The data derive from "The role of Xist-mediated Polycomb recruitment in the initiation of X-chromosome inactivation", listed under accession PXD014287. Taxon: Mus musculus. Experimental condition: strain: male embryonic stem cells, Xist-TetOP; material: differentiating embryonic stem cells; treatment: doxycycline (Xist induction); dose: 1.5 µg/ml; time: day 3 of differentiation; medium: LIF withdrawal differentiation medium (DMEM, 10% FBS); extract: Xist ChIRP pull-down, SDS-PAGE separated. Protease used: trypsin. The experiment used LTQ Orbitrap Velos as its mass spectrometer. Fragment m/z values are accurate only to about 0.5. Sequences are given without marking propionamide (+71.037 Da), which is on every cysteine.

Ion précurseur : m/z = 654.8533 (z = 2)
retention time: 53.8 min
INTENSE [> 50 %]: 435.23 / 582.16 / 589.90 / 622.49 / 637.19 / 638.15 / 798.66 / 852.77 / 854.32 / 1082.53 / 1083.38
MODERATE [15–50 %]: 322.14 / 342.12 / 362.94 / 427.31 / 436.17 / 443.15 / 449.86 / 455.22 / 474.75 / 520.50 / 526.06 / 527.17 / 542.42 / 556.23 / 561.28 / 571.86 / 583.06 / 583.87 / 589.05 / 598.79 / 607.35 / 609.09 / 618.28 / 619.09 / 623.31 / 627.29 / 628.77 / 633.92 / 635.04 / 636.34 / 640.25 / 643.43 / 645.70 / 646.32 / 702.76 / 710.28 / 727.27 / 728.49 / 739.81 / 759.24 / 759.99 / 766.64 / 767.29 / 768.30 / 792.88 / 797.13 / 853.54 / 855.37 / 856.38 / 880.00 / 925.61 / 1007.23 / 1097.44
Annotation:
322.14 → y2
342.12 → b3
427.31 → a4
435.23 → y3
455.22 → b4
582.16 → y4
645.70 → precursor-H2O++
727.27 → b7
767.29 → y6
854.32 → y7
855.37 → y7 iso1
1082.53 → y9
Possible sequences:
- ILDLSNAFLM[+15.9949]R [0.99]
PTMs: oxidation on M10
Molecular formula: C58H97N15O17S
Mass error: +1.0 ppm
Species: Mus musculus